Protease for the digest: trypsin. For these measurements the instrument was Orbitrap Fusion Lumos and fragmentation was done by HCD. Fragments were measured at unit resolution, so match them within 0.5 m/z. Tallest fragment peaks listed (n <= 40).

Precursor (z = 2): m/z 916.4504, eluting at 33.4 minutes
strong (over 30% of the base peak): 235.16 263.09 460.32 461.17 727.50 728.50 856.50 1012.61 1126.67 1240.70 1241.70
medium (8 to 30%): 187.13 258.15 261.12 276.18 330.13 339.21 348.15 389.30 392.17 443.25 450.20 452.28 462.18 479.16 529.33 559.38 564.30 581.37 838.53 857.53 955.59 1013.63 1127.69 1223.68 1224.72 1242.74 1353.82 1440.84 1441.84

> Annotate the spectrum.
[(276.18, "y2+"), (389.30, "y3+"), (460.32, "y4+"), (559.38, "y5+"), (727.50, "y7+"), (856.50, "y8+"), (955.59, "y9+"), (1012.61, "y10+"), (1126.67, "y11+"), (1240.70, "y12+"), (1353.82, "y13+"), (1440.84, "y14+"), (263.09, "b2+"), (392.17, "b3+"), (479.16, "b4+"), (258.15, "y2-H2O+"), (443.25, "y4-NH3+"), (838.53, "y8-H2O+"), (1223.68, "y12-NH3+"), (235.16, "a2+"), (564.30, "a5+"), (728.50, "y7+ isotope"), (857.53, "y8+ isotope"), (1013.63, "y10+ isotope"), (1127.69, "y11+ isotope"), (1224.72, "y12-NH3+ isotope"), (1241.70, "y12+ isotope"), (1441.84, "y14+ isotope")]

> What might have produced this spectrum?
{"MMESINNGVEPAVALEK": "very high, 99%"}

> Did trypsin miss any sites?
None present.